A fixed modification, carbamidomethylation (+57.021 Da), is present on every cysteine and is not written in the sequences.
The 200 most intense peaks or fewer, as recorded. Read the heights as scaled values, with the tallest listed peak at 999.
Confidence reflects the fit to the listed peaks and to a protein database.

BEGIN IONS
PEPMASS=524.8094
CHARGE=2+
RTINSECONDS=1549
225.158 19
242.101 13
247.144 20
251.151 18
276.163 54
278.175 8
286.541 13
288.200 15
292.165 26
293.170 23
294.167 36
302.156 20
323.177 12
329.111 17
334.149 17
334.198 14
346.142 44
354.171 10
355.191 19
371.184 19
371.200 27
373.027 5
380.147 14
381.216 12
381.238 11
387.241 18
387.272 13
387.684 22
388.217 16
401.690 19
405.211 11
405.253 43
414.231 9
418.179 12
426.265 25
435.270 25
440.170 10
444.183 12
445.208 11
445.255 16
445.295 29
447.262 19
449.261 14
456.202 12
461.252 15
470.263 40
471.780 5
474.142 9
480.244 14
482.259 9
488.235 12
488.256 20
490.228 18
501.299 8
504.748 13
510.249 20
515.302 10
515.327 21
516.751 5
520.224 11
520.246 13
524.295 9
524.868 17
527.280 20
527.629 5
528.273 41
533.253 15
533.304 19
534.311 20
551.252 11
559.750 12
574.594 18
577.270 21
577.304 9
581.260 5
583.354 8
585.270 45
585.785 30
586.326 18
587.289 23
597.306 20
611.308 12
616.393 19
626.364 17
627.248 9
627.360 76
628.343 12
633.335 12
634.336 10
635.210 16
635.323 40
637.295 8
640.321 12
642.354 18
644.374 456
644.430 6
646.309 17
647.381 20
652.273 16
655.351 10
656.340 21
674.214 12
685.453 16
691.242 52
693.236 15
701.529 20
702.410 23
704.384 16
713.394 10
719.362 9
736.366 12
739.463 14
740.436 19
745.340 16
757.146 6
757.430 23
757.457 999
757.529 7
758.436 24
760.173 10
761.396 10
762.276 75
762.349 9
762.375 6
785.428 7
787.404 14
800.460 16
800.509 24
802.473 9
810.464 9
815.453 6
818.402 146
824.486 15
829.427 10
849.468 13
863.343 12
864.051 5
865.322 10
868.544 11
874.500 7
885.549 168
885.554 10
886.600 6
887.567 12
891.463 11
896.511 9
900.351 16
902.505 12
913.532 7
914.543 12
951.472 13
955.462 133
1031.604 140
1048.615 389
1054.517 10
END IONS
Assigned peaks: [(288.200, "y2"), (387.272, "y3"), (644.374, "y5"), (757.457, "y6"), (885.549, "y7"), (292.165, "b2"), (405.253, "b3"), (533.304, "b4"), (381.216, "b6(2+)"), (874.500, "b7"), (626.364, "y5-H2O"), (740.436, "y6-NH3"), (387.241, "b3-H2O"), (388.217, "b3-NH3"), (515.302, "b4-H2O"), (1048.615, "precursor"), (470.263, "internal IQEV")]
First choice: YKIQEVIR
Confidence: 99%
Other possibilities: none
Modified residues: none; Monoisotopic mass: 1047.6077 Da; Error: -3.3 ppm; Bond coverage: 7 of 7; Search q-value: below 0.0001; Protein match: Ribonuclease E (rne, A0A0H3CAR6)

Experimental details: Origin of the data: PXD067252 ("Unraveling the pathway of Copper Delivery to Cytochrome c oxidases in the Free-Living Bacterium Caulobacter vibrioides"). Sample species: Caulobacter vibrioides NA1000. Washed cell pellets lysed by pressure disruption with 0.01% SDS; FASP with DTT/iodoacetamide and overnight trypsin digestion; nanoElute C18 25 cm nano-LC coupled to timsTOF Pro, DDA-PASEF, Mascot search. The sample: strain: NA1000; material: whole cells. The enzyme used for digestion was trypsin. Note that the instrument was timsTOF Pro.